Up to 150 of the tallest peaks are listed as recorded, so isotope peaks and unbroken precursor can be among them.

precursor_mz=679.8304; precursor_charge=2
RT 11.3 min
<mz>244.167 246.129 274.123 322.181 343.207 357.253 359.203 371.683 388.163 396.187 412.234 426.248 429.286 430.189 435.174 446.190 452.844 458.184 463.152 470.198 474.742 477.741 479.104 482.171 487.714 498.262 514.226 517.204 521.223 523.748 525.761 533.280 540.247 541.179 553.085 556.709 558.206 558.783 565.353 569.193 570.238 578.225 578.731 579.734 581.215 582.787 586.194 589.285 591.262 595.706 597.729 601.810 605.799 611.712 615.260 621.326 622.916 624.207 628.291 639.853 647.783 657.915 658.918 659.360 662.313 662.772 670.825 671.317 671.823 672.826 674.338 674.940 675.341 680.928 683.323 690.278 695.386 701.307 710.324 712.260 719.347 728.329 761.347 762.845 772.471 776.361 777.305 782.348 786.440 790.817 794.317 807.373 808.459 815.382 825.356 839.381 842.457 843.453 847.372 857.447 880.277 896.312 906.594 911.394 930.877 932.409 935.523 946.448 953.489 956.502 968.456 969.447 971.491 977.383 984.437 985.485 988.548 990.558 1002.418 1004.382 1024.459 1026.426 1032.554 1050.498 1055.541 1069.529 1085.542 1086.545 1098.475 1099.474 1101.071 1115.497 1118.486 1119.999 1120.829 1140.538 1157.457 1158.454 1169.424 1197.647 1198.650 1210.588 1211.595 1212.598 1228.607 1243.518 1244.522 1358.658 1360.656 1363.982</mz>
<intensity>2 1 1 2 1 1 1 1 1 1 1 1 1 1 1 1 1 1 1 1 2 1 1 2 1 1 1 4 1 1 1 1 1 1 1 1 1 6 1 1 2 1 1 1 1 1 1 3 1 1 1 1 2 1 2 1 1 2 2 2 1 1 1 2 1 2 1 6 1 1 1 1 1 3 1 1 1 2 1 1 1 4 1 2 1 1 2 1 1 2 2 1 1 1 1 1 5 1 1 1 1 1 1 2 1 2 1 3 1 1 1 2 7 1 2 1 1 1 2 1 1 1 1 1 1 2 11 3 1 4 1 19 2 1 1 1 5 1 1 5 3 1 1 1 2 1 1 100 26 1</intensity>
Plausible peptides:
1) C(cam)LNEGGYHAIPK [secure]
Modified residues: carbamidomethylation on C1
Formula: C59H91N17O18S
Calculated mass: 1357.6449 Da
Matched intensity: 48%
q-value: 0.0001
Precursor neutral mass: 1357.646 Da
Order taken from the database: C1-L2, G5-Y7, H8-A9, P11-K12
Matched peaks: 244.167 y2; 246.129 a2; 274.123 b2; 357.253 y3; 388.163 b3; 477.741 y9-NH3^2; 517.204 b4; 565.353 y5; 670.825 prec-H2O^2; 671.317 prec-NH3^2; 671.823 prec-NH3^2 isotope; 794.317 b7; 842.457 y8; 843.453 y8 isotope; 953.489 y9-H2O; 971.491 y9; 1002.418 b9; 1085.542 y10; 1086.545 y10 isotope; 1098.475 b10-NH3; 1115.497 b10; 1358.658 prec

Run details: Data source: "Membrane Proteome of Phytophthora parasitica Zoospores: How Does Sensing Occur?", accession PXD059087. organism=Phytophthora nicotianae. Flagella and cell bodies separated, membrane proteins enriched (Mem-PER kit), SDS-PAGE gel bands trypsin-digested, C18 desalted; nanoElute C18 Aurora column, timsTOF Pro, positive DDA-PASEF, PEAKS label-free quantification. Sample conditions: material: zoospore flagella membrane fraction; time: zoospore stage; medium: V8 liquid medium, then 2% water agar for 7 days, zoospores released in water; extract: membrane-enriched (Mem-PER), SDS-PAGE gel band in-gel tryptic digest. Protease for the digest: trypsin. Data were collected on timsTOF Pro.